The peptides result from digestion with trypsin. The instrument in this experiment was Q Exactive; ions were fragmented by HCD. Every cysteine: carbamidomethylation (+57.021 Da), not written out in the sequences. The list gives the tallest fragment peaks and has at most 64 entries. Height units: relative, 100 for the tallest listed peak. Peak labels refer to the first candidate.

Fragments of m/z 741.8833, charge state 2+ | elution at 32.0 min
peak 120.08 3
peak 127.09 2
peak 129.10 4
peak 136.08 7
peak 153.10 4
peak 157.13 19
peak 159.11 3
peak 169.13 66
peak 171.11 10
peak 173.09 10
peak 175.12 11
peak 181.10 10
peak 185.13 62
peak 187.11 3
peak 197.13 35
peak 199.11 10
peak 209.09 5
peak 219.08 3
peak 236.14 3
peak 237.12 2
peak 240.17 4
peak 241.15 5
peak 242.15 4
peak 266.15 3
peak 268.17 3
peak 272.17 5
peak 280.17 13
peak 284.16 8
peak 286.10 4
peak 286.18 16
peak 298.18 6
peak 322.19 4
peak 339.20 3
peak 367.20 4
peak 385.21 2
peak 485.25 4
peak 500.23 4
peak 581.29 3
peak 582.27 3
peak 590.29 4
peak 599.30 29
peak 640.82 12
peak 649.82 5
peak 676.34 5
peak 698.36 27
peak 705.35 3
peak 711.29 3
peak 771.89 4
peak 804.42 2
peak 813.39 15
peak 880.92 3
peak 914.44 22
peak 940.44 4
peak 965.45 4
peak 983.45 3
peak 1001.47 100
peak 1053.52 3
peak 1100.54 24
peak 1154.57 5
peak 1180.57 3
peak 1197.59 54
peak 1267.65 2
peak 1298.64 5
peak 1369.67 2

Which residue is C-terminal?
Arginine, written R.

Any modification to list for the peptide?
No, none.

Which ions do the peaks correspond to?
1001.47  y8
169.13  int. PV-CO
185.13  b2
1197.59  y10
197.13  int. PV
599.30  y4
698.36  y5
1100.54  y9
914.44  y7
157.13  a2
286.18  b3
813.39  y6
280.17  int. TPV-H2O
640.82  y11-H2O++
175.12  y1
199.11  int. TP
173.09  int. AT
171.11  int. TP-CO
181.10  int. TP-H2O
284.16  int. PVS
136.08  imm(Y)
298.18  int. TPV
1298.64  y11
649.82  y11++
676.34  y12-H2O++
322.19  y2
500.23  int. PVSTD
590.29  y10-H2O++
485.25  y3
983.45  y8-H2O
266.15  int. PVS-H2O
187.11  int. VS
582.27  y4-NH3
120.08  imm(F)
159.11  int. VS-CO
268.17  b3-H2O
1180.57  y10-NH3
1369.67  y12
385.21  int. TPVS

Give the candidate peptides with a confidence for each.
IATPVSTDVNYFR, 99%

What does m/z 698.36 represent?
The peak at m/z 698.36 comes from y5, that is, the last 5 residues (VNYFR), charge 1+.

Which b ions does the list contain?
b2 and b3.

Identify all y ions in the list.
y1, y2, y3, y4, y5, y6, y7, y8, y9, y10, y11 and y12.

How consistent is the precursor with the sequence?
The m/z calculates to 741.8830, so the error is +0.4 ppm.